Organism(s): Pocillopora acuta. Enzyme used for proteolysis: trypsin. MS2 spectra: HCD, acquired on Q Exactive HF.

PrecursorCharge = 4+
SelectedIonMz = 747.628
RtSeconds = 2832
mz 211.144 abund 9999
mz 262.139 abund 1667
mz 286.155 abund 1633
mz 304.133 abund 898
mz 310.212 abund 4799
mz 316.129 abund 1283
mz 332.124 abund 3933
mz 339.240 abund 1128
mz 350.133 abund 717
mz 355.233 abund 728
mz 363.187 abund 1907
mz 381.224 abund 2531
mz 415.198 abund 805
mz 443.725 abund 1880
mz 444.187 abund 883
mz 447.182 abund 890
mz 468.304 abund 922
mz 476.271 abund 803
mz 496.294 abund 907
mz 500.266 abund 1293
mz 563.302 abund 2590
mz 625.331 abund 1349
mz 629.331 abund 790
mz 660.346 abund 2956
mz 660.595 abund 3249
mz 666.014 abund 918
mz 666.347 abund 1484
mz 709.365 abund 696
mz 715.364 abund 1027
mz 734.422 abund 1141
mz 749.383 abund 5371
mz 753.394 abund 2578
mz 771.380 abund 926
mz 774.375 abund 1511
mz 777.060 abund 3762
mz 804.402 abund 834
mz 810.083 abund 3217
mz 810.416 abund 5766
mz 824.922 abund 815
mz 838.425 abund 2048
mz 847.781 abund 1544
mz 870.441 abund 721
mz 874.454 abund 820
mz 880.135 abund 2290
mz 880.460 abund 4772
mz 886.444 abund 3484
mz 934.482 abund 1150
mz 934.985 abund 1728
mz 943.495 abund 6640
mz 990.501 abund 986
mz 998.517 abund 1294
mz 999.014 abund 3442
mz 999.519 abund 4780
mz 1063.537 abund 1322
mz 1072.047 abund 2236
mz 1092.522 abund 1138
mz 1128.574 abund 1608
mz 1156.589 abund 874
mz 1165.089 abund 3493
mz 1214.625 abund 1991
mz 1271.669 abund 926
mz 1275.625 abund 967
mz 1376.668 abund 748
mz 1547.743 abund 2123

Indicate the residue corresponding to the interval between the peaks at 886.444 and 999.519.
Gap of 113.075 observed, consistent with residue mass 113.084 for leucine or isoleucine (L/I).

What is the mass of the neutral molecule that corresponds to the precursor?
M = (m/z − 1.00728) × 4 = 2986.483 Da.

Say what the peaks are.
* 211.144 = int. PL
* 262.139 = y2
* 286.155 = int. VW
* 310.212 = int. PLV
* 316.129 = int. WE
* 332.124 = b3-H2O
* 339.240 = int. PLK
* 350.133 = b3
* 363.187 = y3
* 415.198 = int. VWE
* 443.725 = y7²⁺
* 444.187 = int. WEQ
* 447.182 = b4
* 476.271 = y4
* 496.294 = int. PLVW
* 500.266 = y8²⁺
* 563.302 = y5
* 625.331 = int. PLVWE
* 629.331 = y16³⁺
* 660.346 = y22⁴⁺
* 660.595 = y22⁴⁺ 13C
* 749.383 = y6
* 753.394 = int. PLVWEQ
* 774.375 = y13²⁺
* 777.060 = y19³⁺
* 810.083 = y20³⁺
* 810.416 = y20³⁺ 13C
* 838.425 = y14²⁺
* 847.781 = y21³⁺
* 880.135 = y22³⁺
* 886.444 = y7
* 934.482 = y16-H2O²⁺
* 934.985 = y16-NH3²⁺
* 943.495 = y16²⁺
* 998.517 = y17-H2O²⁺
* 999.014 = y17-NH3²⁺
* 999.519 = y8
* 1063.537 = y18-NH3²⁺
* 1072.047 = y18²⁺
* 1128.574 = y9
* 1156.589 = y19-NH3²⁺
* 1165.089 = y19²⁺
* 1214.625 = y20²⁺
* 1275.625 = y10
* 1376.668 = y11
* 1547.743 = y13

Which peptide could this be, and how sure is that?
DSFPLVWEQPLKGNTFELHWSITDK - 0.99